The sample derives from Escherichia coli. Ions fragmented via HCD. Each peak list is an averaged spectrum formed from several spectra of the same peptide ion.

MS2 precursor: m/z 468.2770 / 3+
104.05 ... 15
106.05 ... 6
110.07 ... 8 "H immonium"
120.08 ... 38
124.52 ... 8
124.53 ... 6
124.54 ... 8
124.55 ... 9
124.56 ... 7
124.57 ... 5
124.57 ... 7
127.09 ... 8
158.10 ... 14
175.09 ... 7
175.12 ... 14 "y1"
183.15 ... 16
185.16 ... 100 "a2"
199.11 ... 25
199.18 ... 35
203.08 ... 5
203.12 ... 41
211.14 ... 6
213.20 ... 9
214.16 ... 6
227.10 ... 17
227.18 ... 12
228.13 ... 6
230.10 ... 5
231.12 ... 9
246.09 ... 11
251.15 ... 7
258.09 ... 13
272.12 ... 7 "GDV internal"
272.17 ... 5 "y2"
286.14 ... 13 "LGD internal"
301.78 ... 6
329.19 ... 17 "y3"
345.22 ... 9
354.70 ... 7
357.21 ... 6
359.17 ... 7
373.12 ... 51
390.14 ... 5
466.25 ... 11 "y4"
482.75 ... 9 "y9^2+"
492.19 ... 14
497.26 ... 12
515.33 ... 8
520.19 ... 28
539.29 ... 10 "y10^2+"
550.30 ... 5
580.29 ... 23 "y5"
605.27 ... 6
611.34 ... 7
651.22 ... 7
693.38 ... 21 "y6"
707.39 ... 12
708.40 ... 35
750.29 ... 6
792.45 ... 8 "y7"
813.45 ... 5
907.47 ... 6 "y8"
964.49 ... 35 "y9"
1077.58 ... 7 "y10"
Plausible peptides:
1. LVILGDVLNHGPR 0.99
Elemental formula: C63H107N19O17; Intensity explained: 33%; From protein: Phosphodiesterase YfcE (yfcE, P67095); Residues: 32-44